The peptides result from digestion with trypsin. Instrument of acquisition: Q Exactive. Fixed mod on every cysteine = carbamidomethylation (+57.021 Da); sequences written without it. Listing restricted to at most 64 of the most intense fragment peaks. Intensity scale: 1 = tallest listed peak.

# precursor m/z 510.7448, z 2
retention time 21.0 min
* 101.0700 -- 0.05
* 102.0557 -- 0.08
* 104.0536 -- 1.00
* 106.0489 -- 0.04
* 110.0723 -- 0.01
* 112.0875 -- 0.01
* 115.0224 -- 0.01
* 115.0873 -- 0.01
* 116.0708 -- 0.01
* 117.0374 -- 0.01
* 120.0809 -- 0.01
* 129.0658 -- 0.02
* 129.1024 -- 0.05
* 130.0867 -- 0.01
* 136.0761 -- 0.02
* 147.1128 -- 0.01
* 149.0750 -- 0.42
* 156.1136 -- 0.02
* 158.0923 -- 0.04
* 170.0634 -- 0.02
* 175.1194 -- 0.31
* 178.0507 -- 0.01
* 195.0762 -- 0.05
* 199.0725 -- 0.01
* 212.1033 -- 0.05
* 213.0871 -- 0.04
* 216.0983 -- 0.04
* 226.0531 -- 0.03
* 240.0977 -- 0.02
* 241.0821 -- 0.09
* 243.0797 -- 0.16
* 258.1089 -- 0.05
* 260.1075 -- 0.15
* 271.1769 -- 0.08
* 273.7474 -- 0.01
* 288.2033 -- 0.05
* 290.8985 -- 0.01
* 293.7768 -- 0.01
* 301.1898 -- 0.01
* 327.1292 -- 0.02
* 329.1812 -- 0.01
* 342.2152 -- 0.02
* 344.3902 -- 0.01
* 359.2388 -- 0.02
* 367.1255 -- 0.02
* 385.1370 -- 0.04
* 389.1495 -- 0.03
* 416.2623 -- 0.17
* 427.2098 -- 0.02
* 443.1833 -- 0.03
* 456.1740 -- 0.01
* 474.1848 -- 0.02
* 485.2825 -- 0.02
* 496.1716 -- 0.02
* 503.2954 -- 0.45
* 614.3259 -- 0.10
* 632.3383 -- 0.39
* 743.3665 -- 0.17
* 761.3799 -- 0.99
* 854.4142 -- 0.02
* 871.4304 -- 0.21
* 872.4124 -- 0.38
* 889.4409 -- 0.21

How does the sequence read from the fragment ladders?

Precursor m/z = 510.7448, charge = 2+, neutral mass = 1019.475 Da.

y series read C-terminus first; origin at water plus a proton (19.018):
y1 175.1194: +156.1016 = R
y2 288.2033: +113.0839 = L/I
y3 359.2388: +71.0355 = A
y4 416.2623: +57.0235 = G
y5 503.2954: +87.0331 = S
y6 632.3383: +129.0429 = E
y7 761.3799: +129.0416 = E
y8 889.4409: +128.0610 = Q
Gap between the last y ion and the whole peptide (MH+): 131.04 = M

The b series is read from the N-terminus and starts from a proton (1.007):
b2 260.1075: +259.1002 = tentatively C(+57.02) + V, or M + Q, order unknown
b3 389.1495: +129.0420 = E

The match is the peptide MQEESGAIR. Its calculated mass is 1019.471 Da. The ladders do not distinguish L from I.

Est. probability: 99%
Peak identities: {"104.05": "Imm-M", "761.38": "y7", "503.30": "y5", "632.34": "y6", "872.41": "y8-NH3", "175.12": "y1", "871.43": "y8-H2O", "889.44": "y8", "743.37": "y7-H2O", "416.26": "y4", "243.08": "b2-NH3", "260.11": "b2", "614.33": "y6-H2O", "271.18": "y2-NH3", "102.06": "Imm-E", "288.20": "y2", "101.07": "Imm-Q", "258.11": "int. QE", "158.09": "y1-NH3", "216.10": "int. SGA", "389.15": "b3", "485.28": "y5-H2O", "240.10": "int. QE-H2O", "474.18": "int. QEES", "342.22": "y3-NH3", "359.24": "y3", "129.07": "int. GA", "112.09": "Imm-R-NH3", "329.18": "int. SGAI"}